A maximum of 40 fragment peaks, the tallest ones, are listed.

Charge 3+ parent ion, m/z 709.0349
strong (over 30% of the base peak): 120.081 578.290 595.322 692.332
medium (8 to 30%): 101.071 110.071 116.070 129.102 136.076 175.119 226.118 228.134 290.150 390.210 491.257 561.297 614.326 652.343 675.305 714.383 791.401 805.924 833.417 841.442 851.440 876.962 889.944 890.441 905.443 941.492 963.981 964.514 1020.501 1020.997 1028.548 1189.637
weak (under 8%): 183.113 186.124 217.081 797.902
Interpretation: HGIKVIVHMLSHEEAAEQP
How sure: 0.45
Other contenders: HGLKVIVHMLSHEEAAEQP [0.45]
Measured neutral mass: 2124.083 Da
Peak labels, assuming the first: 226.118 is y2-H2O; 116.070 is y1; 941.492 is b17^2; 841.442 is b15^2; 101.071 is imm(Q); 876.962 is b16^2; 110.071 is imm(H); 805.924 is b14^2
Likely co-fragmented peptide: TDEGYKHASKYLTVAGGFNVNSTSQR (4+), giving 175.119 is y1; 217.081 is b2; 390.210 is y3; 491.257 is y4; 578.290 is y5; 692.332 is y6; 791.401 is y7; 905.443 is y8

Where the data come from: The biological material was derived from Akkermansia muciniphila ATCC BAA-835. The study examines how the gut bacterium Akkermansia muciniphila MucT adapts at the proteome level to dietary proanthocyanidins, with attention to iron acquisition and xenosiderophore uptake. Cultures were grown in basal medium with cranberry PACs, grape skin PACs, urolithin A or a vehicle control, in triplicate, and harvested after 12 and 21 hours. Recorded for this sample: strain: MucT (ATCC BAA-835); material: cells; medium: basal medium; treatment: vehicle control; time: 21 h. Proteolytic enzyme: trypsin. Setup: Orbitrap Exploris 480, HCD.